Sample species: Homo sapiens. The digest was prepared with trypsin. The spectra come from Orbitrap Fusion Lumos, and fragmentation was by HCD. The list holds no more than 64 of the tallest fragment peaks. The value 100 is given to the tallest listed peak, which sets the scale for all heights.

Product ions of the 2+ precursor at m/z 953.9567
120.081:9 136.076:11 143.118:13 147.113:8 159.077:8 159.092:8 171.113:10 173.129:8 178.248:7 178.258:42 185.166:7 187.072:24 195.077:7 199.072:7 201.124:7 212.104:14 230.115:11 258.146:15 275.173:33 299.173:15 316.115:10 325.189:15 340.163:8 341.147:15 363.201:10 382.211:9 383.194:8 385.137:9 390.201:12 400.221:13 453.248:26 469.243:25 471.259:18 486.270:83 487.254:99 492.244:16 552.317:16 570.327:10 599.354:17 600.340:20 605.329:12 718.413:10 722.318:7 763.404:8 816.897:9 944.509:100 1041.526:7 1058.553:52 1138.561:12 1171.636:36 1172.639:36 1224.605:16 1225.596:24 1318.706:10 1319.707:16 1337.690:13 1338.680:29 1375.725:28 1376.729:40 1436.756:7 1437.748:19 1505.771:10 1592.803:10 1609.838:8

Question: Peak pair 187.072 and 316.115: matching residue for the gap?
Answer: Here the gap is 129.043, a match for glutamate (E) with its residue mass of 129.043.

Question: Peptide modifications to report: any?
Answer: No reportable modification.

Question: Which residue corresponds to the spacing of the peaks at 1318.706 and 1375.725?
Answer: The two peaks differ by 57.019; this matches glycine (G), residue mass 57.021.

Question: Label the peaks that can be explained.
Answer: 363.201 y3 +TSR, 492.244 y4 +E, 605.329 y5 +L, 718.413 y6 +L, 944.509 y8 +PE, 1058.553 y9 +N, 1171.636 y10 +L, 1318.706 y11 +F, 1375.725 y12 +G, 187.072 b2 +GE, 316.115 b3 +E, 1041.526 y9-NH3, 385.137 b4-H2O, 159.077 a2, 325.189 int. LNP, 341.147 int. NPE, 120.081 F immonium, 1172.639 y10 iso1, 1319.707 y11 iso1, 1376.729 y12 iso1

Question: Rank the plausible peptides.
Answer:
* GEESEGFLNPELLETSR: 99%

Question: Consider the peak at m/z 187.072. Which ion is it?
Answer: The peak at m/z 187.072 is assigned to b2, which represents the first 2 residues (GE), charge 1+.

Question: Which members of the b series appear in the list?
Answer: b2 and b3.